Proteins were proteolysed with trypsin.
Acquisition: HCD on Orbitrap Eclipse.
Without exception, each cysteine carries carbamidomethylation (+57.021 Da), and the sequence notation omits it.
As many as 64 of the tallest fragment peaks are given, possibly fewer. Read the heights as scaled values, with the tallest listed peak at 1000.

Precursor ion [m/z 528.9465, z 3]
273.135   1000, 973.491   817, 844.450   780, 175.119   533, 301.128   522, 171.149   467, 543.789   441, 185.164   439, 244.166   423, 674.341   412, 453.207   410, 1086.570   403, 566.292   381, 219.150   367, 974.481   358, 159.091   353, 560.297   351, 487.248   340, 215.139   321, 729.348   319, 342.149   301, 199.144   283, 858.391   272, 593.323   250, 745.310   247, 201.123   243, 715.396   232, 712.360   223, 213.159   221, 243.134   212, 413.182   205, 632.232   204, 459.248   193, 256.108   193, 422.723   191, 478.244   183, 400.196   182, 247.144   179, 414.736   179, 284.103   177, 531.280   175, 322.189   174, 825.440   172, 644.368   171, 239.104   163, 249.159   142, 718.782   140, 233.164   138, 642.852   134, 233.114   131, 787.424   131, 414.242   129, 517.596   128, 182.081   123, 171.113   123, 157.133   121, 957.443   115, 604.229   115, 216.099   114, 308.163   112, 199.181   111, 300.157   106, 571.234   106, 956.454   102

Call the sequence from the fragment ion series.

Neutral mass 1583.818 Da (precursor m/z 528.9465, 3+).

y ions: C-terminus first, starting mass water plus a proton (19.018):
y1 175.119: +156.101 = R
y2 322.189: +147.070 = F
y3 459.248: +137.059 = H
y4 560.297: +101.049 = T
y5 674.341: +114.044 = N
y6 787.424: +113.083 = L/I
y7 844.450: +57.026 = G
y8 973.491: +129.041 = E
y9 1086.570: +113.079 = L/I
Gap from the last y ion to MH+: 498.25 = an unassigned stretch

With a proton (1.007) as the starting point, the b ladder from the N-terminus reads:
b2 301.128: +300.121 = tentatively H + Y, or N + W, order unknown
b3 400.196: +99.068 = V

b 400.196 plus y 1086.570 differs from the neutral mass plus two protons by 99.07 = V

From these steps alone: {300.121}VVLEGLNTHFR. L stands for leucine or isoleucine, which have the same mass.

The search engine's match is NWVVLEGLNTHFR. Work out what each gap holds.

300.121 = NW (calculated 300.122)
Total: 1583.821 Da calculated, 1583.818 Da from the precursor.

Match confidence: 99%
Identified fragments:
- 175.119: y1
- 322.189: y2
- 459.248: y3
- 560.297: y4
- 674.341: y5
- 787.424: y6
- 844.450: y7
- 422.723: y7^2+
- 973.491: y8
- 487.248: y8^2+
- 1086.570: y9
- 543.789: y9^2+
- 593.323: y10^2+
- 642.852: y11^2+
- 301.128: b2
- 400.196: b3
- 956.454: y8-17
- 478.244: y8-18^2+
- 284.103: b2-17
- 273.135: a2
- 171.113: int. GL
- 171.149: int. VV-28
- 185.164: int. VL-28
- 199.144: int. VV
- 213.159: int. VL
- 215.139: int. LE-28
- 216.099: int. NT
- 243.134: int. LE
- 300.157: int. LEG
- 159.091: imm(W)